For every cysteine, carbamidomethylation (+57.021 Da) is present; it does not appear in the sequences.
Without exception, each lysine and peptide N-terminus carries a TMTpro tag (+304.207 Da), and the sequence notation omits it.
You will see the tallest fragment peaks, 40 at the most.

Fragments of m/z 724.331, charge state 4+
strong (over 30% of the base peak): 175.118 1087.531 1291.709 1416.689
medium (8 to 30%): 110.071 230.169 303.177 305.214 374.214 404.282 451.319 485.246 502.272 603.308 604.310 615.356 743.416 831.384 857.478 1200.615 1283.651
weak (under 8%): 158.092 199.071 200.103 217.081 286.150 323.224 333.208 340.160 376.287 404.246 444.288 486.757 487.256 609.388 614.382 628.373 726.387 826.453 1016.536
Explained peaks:
| m/z | ion |
|---|---|
| 175.118 | y1 +R |
| 303.177 | y2 +Q |
| 374.214 | y3 +A |
| 502.272 | y4 +Q |
| 615.356 | y5 +L |
| 743.416 | y6 +Q |
| 857.478 | b5 |
| 486.757 | b6++ +D |
| 1087.531 | b7 +D |
| 1200.615 | b8 +L |
| 1416.689 | b10 +TD |
| 158.092 | y1-NH3 |
| 286.150 | y2-NH3 |
| 485.246 | y4-NH3 |
| 726.387 | y6-NH3 |
| 826.453 | y7-CH4SO |
| 628.373 | b3-NH3 |
| 1283.651 | b9-H2O |
| 199.071 | int TD-H2O |
| 200.103 | int QA |
| 217.081 | int TD |
| 305.214 | tag ion |
Interpretation: RPSPDDDLTDEDNDDM(+15.99)QLQAQR, 0.99
Intensity explained: 64% | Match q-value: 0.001 | Source protein: E3 ubiquitin-protein ligase NEDD4 (Nedd4, P46935) | Residues: 279-300 | Stretches of unproven order: R1-D5, T9-D10, E11-M16

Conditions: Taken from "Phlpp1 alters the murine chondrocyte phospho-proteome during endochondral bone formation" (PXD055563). Sample species: Mus musculus. Cell lysis in SDS/TEAB, S-trap trypsin digestion, TMTpro labelling, basic pH fractionation into 12 concatenated fractions; part analysed as total proteome, rest Fe-NTA phosphopeptide enriched; nanoLC C18 120 min gradient, Orbitrap Eclipse DDA. Recorded for this sample: material: chondrocytes; extract: total protein (unenriched); fraction: 12. The protein sample was treated with trypsin for digestion.